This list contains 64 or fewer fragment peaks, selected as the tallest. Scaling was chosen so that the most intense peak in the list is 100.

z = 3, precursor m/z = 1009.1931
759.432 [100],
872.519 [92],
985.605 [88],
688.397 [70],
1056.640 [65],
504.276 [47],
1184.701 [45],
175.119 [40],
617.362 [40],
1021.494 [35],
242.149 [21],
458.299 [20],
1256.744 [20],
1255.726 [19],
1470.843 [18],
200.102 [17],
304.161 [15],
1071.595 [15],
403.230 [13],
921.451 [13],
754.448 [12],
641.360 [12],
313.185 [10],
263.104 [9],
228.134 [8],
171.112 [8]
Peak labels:
* 175.12 = y1
* 304.16 = y2
* 403.23 = y3
* 504.28 = y4
* 617.36 = y5
* 688.40 = y6
* 759.43 = y7
* 872.52 = y8
* 985.61 = y9
* 1056.64 = y10
* 1184.70 = y11
* 1255.73 = y12
* 171.11 = b2
* 242.15 = b3
* 641.36 = b7
* 754.45 = b8
* 200.10 = int. QA
* 228.13 = int. LN
* 313.19 = int. QAL
Assignment: LGALNATLNDTQDDLSQAQALIAALTVER, 99%
Cleavages seen: 16 of 28
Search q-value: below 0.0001
Taxon: Ruegeria pomeroyi
Observed mass: 3024.557 Da

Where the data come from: Organisms in this study: Alteromonas macleodii and Ruegeria pomeroyi DSS-3. The digest was prepared with trypsin. Acquisition was done on Orbitrap Fusion.